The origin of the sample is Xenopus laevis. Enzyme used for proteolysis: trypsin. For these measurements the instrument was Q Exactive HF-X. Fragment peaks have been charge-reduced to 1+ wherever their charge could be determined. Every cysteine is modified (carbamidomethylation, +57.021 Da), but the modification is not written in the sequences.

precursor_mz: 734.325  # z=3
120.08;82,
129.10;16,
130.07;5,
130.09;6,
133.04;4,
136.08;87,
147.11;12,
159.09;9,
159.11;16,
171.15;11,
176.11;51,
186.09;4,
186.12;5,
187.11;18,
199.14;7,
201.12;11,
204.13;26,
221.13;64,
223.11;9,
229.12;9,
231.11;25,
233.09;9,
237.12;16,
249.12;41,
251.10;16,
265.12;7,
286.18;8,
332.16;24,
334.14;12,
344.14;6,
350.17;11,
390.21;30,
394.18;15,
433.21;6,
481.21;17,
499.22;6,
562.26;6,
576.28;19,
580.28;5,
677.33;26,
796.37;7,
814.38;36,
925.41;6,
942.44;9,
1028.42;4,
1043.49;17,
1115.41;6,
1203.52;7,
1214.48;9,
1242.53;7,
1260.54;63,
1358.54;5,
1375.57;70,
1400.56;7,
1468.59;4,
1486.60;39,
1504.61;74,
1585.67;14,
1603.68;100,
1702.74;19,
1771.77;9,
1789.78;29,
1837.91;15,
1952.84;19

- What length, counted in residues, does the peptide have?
  Residues: 19.

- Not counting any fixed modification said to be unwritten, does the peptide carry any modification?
  No, none to report.

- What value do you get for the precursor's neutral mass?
  2199.953 Da, the result of (m/z minus 1.00728) times 3.

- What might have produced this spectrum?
  FTYSVVEDGCTQHTGEWGK
Chance of being right: 0.99

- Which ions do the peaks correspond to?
  120.08 -> imm. F, 129.10 -> y1-H2O, 130.09 -> y1-NH3, 133.04 -> imm. C(cam), 136.08 -> imm. Y, 147.11 -> y1, 159.09 -> imm. W, 171.15 -> internal VV-CO, 186.12 -> y2-H2O, 187.11 -> y2-NH3, 199.14 -> internal VV, 201.12 -> internal VE-CO, 204.13 -> y2, 221.13 -> a2, 223.11 -> internal YS-CO, 229.12 -> internal VE, 231.11 -> b2-H2O, 233.09 -> internal YS-H2O, 237.12 -> internal TY-CO, 249.12 -> b2, 251.10 -> internal YS, 265.12 -> internal TY, 286.18 -> internal SVV, 332.16 -> internal YSV-H2O, 344.14 -> internal VED, 350.17 -> internal YSV, 390.21 -> y3, 394.18 -> b3-H2O, 481.21 -> b4-H2O, 499.22 -> b4, 576.28 -> y5, 580.28 -> b5-H2O, 677.33 -> y6, 796.37 -> y7-H2O, 814.38 -> y7, 925.41 -> y8-NH3, 942.44 -> y8, 1043.49 -> y9, 1203.52 -> y10, 1242.53 -> y11-H2O, 1260.54 -> y11, 1358.54 -> y12-NH3, 1375.57 -> y12, 1486.60 -> y13-H2O, 1504.61 -> y13, 1585.67 -> y14-H2O, 1603.68 -> y14, 1702.74 -> y15, 1771.77 -> y16-H2O, 1789.78 -> y16, 1952.84 -> y17